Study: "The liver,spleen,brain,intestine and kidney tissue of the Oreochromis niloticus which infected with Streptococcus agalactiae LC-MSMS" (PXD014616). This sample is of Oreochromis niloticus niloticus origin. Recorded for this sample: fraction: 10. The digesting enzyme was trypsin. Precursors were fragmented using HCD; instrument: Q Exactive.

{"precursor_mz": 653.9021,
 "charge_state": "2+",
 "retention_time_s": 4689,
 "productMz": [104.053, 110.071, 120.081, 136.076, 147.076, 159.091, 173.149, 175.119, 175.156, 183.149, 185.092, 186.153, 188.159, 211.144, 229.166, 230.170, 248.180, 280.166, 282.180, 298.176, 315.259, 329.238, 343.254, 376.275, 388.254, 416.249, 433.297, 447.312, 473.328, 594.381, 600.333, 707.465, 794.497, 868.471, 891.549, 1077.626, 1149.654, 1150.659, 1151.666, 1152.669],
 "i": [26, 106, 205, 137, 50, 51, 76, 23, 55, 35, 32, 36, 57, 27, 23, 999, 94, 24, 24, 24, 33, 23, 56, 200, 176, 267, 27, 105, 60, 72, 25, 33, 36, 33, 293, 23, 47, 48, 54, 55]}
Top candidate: [TMT6plex]-WPSLFAK[TMT6plex]
Probability: 99%
Modified residues: a TMT 6/10/11-plex tag on the N-terminus and a TMT 6/10/11-plex tag on K7
Elemental formula: C59[13C]8H101N11[15N]2O13
Intensity explained: 67%
Bond coverage: 6 of 6
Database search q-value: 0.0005
Protein: Large ribosomal subunit protein P1 (RPLP1, I3J3T8)
Residues: 43-49
Order not fixed by the main ion series: none
Labelled peaks:
  120.081 immonium F
  159.091 immonium W
  230.170 tag ion
  280.166 internal-PSL-H2O
  298.176 internal-PSL
  376.275 y1+
  388.254 a1+
  416.249 b1+
  447.312 y2+
  594.381 y3+
  600.333 b3+
  707.465 y4+
  794.497 y5+
  891.549 y6+